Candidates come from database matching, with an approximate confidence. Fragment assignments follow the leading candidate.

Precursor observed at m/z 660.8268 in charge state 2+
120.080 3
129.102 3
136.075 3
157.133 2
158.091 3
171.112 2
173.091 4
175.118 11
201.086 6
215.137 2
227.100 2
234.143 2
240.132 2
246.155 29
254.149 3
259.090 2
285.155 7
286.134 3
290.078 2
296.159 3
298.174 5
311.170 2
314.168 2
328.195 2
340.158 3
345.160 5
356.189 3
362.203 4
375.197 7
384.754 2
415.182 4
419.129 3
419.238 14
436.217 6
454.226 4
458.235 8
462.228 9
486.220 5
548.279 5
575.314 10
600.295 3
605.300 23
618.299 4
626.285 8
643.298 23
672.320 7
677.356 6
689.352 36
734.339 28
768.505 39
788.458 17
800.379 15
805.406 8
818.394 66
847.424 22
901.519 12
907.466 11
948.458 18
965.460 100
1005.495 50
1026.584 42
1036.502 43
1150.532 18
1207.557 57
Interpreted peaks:
* 120.08 = imm. F
* 158.09 = y1-NH3
* 171.11 = b2
* 175.12 = y1
* 215.14 = internal LT
* 246.16 = y2
* 285.16 = b3
* 328.20 = a4
* 356.19 = b4
* 462.23 = y4
* 575.31 = y5
* 672.32 = y6-NH3
* 689.35 = y6
* 800.38 = y7-H2O
* 818.39 = y7
* 965.46 = y8
* 1036.50 = y9
* 1150.53 = y10
* 1207.56 = y11
Candidate peptides: {"IGNAFENLTDAR": 0.99}
PTMs: none
Error: -6.0 ppm
Explained intensity: 50%
Backbone bonds with an ion: 10 of 11
Residues the ladder does not order: T9-D10

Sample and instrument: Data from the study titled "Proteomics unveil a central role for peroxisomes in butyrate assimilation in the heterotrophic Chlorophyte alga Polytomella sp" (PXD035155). Source organism: Polytomella sp. SAG 198.80. Sample details: strain: SAG 198.80; material: cells; medium: HAP medium with acetate (1 gC/L); time: exponential growth phase. Protease used: trypsin. MS/MS acquired on Q Exactive HF.